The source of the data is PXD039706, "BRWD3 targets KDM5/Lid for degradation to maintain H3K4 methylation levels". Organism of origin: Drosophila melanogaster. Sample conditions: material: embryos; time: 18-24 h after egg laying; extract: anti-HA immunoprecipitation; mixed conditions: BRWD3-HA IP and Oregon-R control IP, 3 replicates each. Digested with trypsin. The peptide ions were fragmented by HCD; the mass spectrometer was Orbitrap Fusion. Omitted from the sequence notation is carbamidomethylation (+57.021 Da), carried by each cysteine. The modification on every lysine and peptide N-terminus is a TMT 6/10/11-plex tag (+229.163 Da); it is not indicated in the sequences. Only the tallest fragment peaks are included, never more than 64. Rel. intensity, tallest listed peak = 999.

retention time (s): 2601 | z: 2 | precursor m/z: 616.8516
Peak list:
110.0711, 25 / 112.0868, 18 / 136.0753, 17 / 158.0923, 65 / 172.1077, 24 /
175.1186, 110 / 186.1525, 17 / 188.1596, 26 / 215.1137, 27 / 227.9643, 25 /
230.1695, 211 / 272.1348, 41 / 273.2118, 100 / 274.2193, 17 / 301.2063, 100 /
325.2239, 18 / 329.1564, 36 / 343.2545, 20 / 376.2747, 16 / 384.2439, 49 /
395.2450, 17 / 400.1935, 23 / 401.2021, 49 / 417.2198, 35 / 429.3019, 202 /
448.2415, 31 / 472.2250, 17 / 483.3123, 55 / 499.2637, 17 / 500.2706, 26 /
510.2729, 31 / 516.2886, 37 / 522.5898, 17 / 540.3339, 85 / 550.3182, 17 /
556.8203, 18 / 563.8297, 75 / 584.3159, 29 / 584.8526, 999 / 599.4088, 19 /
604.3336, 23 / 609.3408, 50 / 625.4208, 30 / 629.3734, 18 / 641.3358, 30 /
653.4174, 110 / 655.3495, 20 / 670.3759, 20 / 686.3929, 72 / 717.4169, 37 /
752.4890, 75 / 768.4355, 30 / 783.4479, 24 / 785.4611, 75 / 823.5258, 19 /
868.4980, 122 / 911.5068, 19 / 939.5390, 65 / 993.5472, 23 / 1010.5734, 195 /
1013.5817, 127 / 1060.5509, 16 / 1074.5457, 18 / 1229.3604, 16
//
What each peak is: 175.1186 y1+, 417.2198 y5+, 516.2886 y6+, 629.3734 y7+, 686.3929 y8+, 785.4611 y9+, 301.2063 b1+, 448.2415 b2+, 604.3336 b4+, 717.4169 b5+, 158.0923 y1-NH3+, 215.1137 y2-NH3+, 272.1348 y3-NH3+, 329.1564 y4-NH3+, 400.1935 y5-NH3+, 499.2637 y6-NH3+, 768.4355 y9-NH3+, 868.4980 y10-CH4SO+, 384.2439 b2-CH4SO+, 483.3123 b3-CH4SO+, 540.3339 b4-CH4SO+, 653.4174 b5-CH4SO+, 752.4890 b6-CH4SO+, 823.5258 b7-CH4SO+, 273.2118 a1+, 584.8526 p-CH4SO++, 112.0868 imm(R-NH3), 230.1695 tag ion
Peptide: AM(ox)VGIVAGGGR [very strong, 99%]
Modified residues: oxidation on M2
Formula: C49[13C]4H94N15[15N]O15S
Precursor mass error: -1.9 ppm
Backbone bonds with an ion: 7 of 10
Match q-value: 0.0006